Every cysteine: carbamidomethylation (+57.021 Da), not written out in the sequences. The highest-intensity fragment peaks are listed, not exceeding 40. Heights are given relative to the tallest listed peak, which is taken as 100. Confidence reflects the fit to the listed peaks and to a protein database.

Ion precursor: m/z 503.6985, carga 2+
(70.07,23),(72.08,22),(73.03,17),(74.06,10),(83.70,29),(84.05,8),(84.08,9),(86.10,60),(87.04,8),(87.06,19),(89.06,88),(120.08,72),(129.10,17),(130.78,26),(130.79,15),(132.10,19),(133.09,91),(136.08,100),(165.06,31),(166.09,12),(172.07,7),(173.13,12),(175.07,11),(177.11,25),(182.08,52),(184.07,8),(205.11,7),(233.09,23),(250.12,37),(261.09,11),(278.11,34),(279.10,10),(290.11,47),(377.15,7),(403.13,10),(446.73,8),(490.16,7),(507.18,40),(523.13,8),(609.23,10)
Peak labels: a1 87.06, immonium F 120.08, immonium Y 136.08, y1 182.08, a2 250.12, b2-17 261.09, b2 278.11, y2-17 279.10, internal NDF 377.15, b4-17 490.16, b4 507.18
Putative peptide: NYNDFGNY
Estimated probability: 0.90
Mass error: -0.4 ppm
Matched intensity: 37%
Order not shown by the fragments: N1-Y2, N3-D4, F5-N7

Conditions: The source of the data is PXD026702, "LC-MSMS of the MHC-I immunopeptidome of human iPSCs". The sample under study is from Homo sapiens. The study profiles MHC class I-presented peptides of human induced pluripotent stem cells to find pluripotency-associated peptides that could serve as shared tumor-specific antigens. Three iPSC lines were analysed either untreated or after interferon gamma treatment to raise MHC-I levels, each in two technical injections. The sample: strain: hiPSC22; material: cells; treatment: interferon gamma; dose: 40 ng/mL; time: 72 hours; extract: MHC class I immunoprecipitation (W6/32). Data were acquired on peptides that had not been treated with a protease. The measurements were made on Q Exactive HF.